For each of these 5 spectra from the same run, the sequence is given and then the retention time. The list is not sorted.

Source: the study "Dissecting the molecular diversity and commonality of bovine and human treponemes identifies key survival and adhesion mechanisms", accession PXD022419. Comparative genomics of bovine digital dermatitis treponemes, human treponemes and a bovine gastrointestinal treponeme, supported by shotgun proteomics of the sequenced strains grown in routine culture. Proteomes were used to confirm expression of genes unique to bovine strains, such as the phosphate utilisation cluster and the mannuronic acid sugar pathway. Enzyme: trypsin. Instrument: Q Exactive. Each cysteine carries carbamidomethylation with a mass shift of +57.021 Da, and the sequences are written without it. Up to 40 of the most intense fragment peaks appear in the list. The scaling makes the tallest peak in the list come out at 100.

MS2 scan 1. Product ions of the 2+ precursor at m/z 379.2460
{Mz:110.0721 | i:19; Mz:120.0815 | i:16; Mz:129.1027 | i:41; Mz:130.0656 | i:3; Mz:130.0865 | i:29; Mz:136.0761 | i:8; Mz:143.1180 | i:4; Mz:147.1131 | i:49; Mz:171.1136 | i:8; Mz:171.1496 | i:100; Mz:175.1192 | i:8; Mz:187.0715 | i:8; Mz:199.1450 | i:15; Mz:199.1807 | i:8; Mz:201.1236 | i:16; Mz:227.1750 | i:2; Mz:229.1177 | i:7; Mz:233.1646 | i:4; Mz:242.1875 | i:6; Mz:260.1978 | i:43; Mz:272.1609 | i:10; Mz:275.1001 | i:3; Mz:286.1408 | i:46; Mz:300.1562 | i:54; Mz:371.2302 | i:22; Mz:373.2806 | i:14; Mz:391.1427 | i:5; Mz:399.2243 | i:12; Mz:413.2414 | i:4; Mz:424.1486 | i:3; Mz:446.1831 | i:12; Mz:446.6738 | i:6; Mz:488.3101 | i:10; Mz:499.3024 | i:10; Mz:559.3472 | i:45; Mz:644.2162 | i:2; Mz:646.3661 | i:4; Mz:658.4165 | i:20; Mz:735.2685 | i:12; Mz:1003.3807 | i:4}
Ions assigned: 147.1131 (y1), 260.1978 (y2), 373.2806 (y3), 488.3101 (y4), 559.3472 (y5), 658.4165 (y6), 199.1450 (b2), 129.1027 (y1-H2O), 130.0865 (y1-NH3), 171.1496 (a2), 242.1875 (a3), 143.1180 (int VA-CO), 171.1136 (int VA), 187.0715 (int AD), 199.1807 (int II-CO), 201.1236 (int DI-CO), 227.1750 (int II), 229.1177 (int DI), 286.1408 (int VAD), 300.1562 (int ADI), 399.2243 (int VADI), 413.2414 (int ADII)
Proposed peptide: VVADIIK [95%]
RT: 34.4 min

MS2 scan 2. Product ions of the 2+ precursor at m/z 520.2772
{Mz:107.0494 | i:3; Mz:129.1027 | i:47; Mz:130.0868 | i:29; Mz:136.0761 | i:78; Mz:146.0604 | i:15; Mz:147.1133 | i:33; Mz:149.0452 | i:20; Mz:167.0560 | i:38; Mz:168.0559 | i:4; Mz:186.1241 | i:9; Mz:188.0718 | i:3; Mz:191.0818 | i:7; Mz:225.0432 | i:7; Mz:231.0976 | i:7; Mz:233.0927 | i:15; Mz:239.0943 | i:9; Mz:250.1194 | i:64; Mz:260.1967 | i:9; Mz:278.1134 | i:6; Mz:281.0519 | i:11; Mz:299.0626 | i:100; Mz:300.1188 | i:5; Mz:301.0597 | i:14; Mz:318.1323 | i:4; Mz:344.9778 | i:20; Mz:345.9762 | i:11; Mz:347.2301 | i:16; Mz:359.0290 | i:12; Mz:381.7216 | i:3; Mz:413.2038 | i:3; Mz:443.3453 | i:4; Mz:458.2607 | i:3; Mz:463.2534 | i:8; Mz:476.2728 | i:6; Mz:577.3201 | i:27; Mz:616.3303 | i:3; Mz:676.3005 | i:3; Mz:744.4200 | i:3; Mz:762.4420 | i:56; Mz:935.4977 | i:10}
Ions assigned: 147.1133 (y1), 260.1967 (y2), 347.2301 (y3), 476.2728 (y4), 577.3201 (y5), 762.4420 (y7), 381.7216 (y7 2+), 463.2534 (y8 2+), 278.1134 (b2), 129.1027 (y1-H2O), 130.0868 (y1-NH3), 458.2607 (y4-H2O), 744.4200 (y7-H2O), 676.3005 (b6-NH3), 250.1194 (a2), 186.1241 (int GK), 231.0976 (int TE), 300.1188 (int TES-H2O), 318.1323 (int TES), 136.0761 (Imm-Y)
Proposed peptide: NYGKTESLK [99%]
RT: 17.0 min

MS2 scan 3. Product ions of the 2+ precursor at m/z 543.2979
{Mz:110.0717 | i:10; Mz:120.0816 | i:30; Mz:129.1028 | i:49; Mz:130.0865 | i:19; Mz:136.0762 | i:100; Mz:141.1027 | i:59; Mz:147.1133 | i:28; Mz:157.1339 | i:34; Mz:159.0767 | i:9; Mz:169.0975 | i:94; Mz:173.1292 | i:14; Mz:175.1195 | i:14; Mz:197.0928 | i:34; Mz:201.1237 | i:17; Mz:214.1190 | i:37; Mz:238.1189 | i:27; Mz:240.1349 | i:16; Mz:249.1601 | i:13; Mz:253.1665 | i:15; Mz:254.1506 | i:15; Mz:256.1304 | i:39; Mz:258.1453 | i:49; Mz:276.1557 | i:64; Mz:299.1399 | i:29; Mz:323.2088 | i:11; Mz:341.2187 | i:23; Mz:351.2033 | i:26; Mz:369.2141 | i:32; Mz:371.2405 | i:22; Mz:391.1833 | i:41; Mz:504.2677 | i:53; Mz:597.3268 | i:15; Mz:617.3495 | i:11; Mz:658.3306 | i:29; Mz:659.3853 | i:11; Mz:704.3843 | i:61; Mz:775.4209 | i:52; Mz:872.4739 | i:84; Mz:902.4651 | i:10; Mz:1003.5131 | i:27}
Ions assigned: 147.1133 (y1), 276.1557 (y2), 391.1833 (y3), 504.2677 (y4), 617.3495 (y5), 704.3843 (y6), 775.4209 (y7), 872.4739 (y8), 214.1190 (b2), 129.1028 (y1-H2O), 130.0865 (y1-NH3), 258.1453 (y2-H2O), 197.0928 (b2-NH3), 141.1027 (int PA-CO), 159.0767 (int AS), 169.0975 (int PA), 173.1292 (int SI-CO), 201.1237 (int SI), 238.1189 (int PAS-H2O), 256.1304 (int PAS), 369.2141 (int PASI), 597.3268 (int PASIID)
Proposed peptide: VNPASIIDEK [99%]
RT: 41.3 min

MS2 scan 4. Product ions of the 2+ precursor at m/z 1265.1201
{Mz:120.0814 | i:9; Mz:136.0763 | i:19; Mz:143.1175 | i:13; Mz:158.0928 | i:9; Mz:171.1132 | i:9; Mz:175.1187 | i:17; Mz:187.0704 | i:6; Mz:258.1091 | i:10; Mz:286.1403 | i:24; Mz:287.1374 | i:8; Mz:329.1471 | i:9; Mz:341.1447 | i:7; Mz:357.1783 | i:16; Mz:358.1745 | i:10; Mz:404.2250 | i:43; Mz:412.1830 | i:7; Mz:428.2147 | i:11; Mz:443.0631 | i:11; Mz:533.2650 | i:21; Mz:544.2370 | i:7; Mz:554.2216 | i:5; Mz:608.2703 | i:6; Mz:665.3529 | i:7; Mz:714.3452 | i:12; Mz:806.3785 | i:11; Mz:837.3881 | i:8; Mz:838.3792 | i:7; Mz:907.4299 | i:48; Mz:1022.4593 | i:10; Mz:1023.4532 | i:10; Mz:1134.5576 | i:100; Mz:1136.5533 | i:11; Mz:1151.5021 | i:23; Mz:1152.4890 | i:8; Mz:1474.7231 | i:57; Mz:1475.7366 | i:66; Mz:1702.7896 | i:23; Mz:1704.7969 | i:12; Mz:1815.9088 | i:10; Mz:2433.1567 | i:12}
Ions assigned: 175.1187 (y1), 404.2250 (y4), 533.2650 (y5), 806.3785 (y7), 907.4299 (y8), 1022.4593 (y9), 1151.5021 (y10), 1474.7231 (y13), 1702.7896 (y15), 1815.9088 (y16), 171.1132 (b2), 286.1403 (b3), 357.1783 (b4), 428.2147 (b5), 714.3452 (b8), 158.0928 (y1-NH3), 1134.5576 (b12-H2O), 143.1175 (a2), 187.0704 (int DA), 258.1091 (int DAA), 287.1374 (int ATN), 358.1745 (int AATN), 1475.7366 (y13 13C)
Proposed peptide: AVDAATNAINNPLLEDTCIEGATR [99%]
RT: 61.1 min

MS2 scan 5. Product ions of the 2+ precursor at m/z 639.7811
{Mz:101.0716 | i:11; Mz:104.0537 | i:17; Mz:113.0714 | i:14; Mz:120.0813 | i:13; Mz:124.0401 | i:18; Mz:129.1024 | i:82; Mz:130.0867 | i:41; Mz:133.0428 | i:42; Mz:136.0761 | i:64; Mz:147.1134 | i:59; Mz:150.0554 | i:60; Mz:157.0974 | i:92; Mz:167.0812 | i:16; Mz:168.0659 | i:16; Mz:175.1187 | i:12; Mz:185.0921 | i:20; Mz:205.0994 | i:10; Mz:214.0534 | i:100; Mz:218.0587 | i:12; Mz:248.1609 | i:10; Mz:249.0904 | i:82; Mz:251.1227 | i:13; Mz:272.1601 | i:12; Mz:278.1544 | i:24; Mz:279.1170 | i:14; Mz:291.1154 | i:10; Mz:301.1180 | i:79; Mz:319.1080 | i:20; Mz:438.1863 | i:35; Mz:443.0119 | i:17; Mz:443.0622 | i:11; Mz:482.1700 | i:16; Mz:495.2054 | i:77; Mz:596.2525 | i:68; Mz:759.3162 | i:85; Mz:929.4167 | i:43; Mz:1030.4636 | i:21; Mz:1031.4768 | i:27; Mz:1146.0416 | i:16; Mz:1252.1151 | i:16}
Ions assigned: 147.1134 (y1), 278.1544 (y2), 438.1863 (y3), 495.2054 (y4), 596.2525 (y5), 759.3162 (y6), 929.4167 (y8), 1030.4636 (y9), 249.0904 (b2), 129.1024 (y1-H2O), 130.0867 (y1-NH3), 185.0921 (b2-CH4SO), 218.0587 (int GC), 272.1601 (int TGL), 319.1080 (int TGC), 482.1700 (int YTGC), 104.0537 (Imm-M), 133.0428 (Imm-C(cam)), 136.0761 (Imm-Y)
Proposed peptide: TM[+15.9949]TGLYTGCMK [99%]
RT: 33.7 min